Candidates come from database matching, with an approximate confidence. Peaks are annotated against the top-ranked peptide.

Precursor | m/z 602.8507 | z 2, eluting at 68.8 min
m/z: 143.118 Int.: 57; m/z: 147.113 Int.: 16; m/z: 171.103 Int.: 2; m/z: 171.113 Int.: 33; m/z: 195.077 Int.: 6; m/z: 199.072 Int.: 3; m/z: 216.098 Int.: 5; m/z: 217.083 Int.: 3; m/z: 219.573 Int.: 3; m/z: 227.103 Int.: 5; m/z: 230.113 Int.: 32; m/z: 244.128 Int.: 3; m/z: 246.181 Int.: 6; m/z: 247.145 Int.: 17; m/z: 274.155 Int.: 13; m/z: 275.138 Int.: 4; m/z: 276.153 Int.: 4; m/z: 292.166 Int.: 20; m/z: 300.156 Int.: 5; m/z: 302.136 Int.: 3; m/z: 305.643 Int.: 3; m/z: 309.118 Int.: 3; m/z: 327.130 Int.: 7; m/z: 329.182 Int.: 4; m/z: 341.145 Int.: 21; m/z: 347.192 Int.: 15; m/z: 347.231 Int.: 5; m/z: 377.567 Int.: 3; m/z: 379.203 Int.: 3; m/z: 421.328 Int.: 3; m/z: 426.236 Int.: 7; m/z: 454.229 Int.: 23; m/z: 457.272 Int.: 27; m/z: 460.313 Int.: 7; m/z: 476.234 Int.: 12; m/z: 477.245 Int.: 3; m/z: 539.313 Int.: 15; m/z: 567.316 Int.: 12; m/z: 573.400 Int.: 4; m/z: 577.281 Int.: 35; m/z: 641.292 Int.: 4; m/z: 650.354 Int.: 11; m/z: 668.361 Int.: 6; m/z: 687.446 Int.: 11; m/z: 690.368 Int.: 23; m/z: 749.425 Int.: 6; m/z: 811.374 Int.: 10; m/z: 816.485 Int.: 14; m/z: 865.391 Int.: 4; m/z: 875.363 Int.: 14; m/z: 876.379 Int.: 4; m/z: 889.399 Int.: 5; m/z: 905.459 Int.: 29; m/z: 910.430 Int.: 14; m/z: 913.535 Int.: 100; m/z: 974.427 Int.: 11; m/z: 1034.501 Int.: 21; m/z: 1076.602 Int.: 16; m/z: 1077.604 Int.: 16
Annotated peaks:
y(1): 147.113
y(2): 246.181
y(3): 347.231
y(4): 460.313
y(5): 573.400
y(6): 687.446
y(7): 816.485
y(8): 913.535
y(8)(2+): 457.272
y(9): 1076.602
b(2): 292.166
b(2)-H2O: 274.155
b(2)-NH3: 275.138
internal PEN: 341.145
internal PENI: 454.229
internal PENIL: 567.316
internal PENILT: 668.361
y(9) iso1: 1077.604
ID: KYPENILTVK
Chance of being right: 0.99
Alternative assignments: none
Monoisotopic mass: 1203.6863 Da; Mass error: +0.4 ppm; Explained intensity: 42%; Cleavages seen: 9 of 9; Protein match: Putative outer membrane protein (yiaD, Q6MJK7)
Probably co-isolated: GIESQITEAEK, charge 2, m/z 602.81; its peaks: b(2) 171.113, y(2) 276.153, b(3) 300.156, y(3) 347.192, y(4) 476.234, y(5) 577.281, y(6) 690.368, y(8) 905.459, y(9) 1034.501

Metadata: Recorded for this sample: organism: Bdellovibrio bacteriovorus; material: cells; extract: whole cell extract; method: Q Exactive, HCD, 120 min gradient. Protein digestion was performed with trypsin. Fragmented by HCD.